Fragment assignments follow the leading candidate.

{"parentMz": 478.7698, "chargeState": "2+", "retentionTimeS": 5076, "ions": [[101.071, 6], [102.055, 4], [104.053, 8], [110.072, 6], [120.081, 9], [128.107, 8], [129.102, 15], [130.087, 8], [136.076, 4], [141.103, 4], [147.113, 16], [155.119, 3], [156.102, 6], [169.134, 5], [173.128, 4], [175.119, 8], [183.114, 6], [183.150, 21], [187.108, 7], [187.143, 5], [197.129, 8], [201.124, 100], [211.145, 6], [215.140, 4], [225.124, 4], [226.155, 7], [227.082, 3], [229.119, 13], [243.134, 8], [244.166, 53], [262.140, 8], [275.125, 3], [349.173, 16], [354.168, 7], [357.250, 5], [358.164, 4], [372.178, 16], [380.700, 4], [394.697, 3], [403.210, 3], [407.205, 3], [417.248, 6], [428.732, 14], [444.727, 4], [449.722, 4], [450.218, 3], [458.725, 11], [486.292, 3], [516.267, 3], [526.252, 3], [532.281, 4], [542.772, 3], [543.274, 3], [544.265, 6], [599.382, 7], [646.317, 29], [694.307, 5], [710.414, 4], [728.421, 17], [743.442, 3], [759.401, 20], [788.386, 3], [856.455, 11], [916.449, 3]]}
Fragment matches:
y1 +K: 147.113
y2 +P: 244.166
y3 +I: 357.250
y4 +E: 486.292
y5 +L: 599.382
y6 +E: 728.421
b2 +DI: 229.119
b3 +E: 358.164
y1-H2O: 129.102
y1-NH3: 130.087
y2-H2O: 226.155
y6-H2O: 710.414
a2: 201.124
internal ELE-H2O: 354.168
internal ELE: 372.178
Imm-E: 102.055
Putative IDs:
1) DIELEIPK: 99%
Mods: none | Elemental formula: C43H73N9O15 | Calculated mass: 955.5226 Da | Precursor mass error: +2.5 ppm | Intensity explained: 47% | Bond coverage: 6 of 7 | Neutral mass: 955.525 Da | Residues whose order the peaks leave open: D1-I2

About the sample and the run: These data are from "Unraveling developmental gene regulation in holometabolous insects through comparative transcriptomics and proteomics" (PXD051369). Organism of origin: Bombyx mori. Sample conditions: material: whole animal; time: pupa, day 3 post-pupation; stage: pupa. Proteolysis: trypsin. Recorded with HCD fragmentation (instrument: Orbitrap Exploris 480).